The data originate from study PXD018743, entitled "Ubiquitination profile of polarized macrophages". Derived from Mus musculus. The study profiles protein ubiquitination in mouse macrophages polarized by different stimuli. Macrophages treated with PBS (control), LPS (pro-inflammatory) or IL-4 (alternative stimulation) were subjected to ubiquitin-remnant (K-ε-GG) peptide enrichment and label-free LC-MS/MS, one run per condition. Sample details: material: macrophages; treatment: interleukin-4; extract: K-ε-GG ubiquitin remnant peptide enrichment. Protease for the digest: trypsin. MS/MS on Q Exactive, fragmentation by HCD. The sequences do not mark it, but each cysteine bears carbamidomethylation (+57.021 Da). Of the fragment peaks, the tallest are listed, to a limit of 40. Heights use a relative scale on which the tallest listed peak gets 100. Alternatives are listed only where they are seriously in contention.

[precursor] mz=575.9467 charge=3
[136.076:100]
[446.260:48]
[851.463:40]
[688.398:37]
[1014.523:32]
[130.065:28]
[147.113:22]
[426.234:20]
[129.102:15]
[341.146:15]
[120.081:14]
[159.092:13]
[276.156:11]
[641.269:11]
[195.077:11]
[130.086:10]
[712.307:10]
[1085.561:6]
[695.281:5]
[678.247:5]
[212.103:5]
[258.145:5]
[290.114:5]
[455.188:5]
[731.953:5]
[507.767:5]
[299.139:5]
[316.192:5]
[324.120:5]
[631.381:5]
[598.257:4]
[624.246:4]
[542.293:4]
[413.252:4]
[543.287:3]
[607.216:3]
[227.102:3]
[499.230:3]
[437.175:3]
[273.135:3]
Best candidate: NPENWAYYK(+114.04)GLEK
Est. probability: 99%
Elemental formula: C79H112N20O24 | Error: +1.4 ppm | Explained intensity: 84% | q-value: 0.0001 | Species: Mus musculus | Precursor neutral mass: 1724.818 Da | Residues whose order the peaks leave open: N1-P2, G10-L11
Fragment annotation:
- 129.102: y1-H2O
- 130.086: y1-NH3
- 136.076: imm(Y)
- 147.113: y1
- 159.092: imm(W)
- 195.077: b2-NH3
- 212.103: b2
- 227.102: PE internal
- 258.145: y2-H2O
- 276.156: y2
- 324.120: b3-NH3
- 341.146: b3
- 413.252: K(+114.04)GL internal
- 426.234: y6^2
- 437.175: b4-H2O
- 446.260: y4
- 455.188: b4
- 507.767: y7^2
- 542.293: K(+114.04)GLE internal
- 543.287: y8^2
- 624.246: b5-NH3
- 641.269: b5
- 688.398: y5
- 695.281: b6-NH3
- 712.307: b6
- 851.463: y6
- 1014.523: y7
- 1085.561: y8